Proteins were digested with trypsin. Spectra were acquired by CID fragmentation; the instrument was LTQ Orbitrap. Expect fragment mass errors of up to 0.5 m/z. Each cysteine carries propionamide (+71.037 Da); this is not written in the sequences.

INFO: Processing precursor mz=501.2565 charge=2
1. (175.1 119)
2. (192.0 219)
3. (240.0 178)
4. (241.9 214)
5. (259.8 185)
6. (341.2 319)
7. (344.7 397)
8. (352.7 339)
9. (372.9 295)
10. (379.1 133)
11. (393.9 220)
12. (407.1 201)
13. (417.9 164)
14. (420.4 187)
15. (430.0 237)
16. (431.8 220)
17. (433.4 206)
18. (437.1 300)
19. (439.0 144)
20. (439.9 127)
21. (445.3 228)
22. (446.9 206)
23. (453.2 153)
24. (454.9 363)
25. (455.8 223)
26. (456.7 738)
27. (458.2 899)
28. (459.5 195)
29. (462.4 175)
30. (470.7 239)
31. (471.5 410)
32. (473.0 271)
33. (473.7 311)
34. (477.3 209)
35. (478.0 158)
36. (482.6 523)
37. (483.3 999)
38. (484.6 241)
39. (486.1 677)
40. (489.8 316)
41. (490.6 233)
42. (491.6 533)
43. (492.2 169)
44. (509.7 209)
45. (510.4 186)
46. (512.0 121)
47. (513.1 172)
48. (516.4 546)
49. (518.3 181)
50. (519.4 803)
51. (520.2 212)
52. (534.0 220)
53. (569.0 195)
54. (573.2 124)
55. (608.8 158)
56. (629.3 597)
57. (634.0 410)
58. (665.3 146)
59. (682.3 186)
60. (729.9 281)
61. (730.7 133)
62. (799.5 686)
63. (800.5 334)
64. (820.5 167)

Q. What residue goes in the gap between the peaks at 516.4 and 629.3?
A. The interval measures 112.9 and matches leucine or isoleucine (L/I), residue mass 113.1.

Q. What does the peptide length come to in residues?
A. Residue count: 9.

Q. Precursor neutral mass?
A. 1000.498 Da, which is the difference m/z − 1.00728 multiplied by 2.

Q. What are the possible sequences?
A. AMGLLDEPR
Certainty: 98%
Alternative assignments: -

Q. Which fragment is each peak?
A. y7+ 799.5, b5+ 486.1, y5+ 629.3, y4+ 516.4, y7+ isotope 800.5, p-H2O++ 492.2, y1+ or a2+ 175.1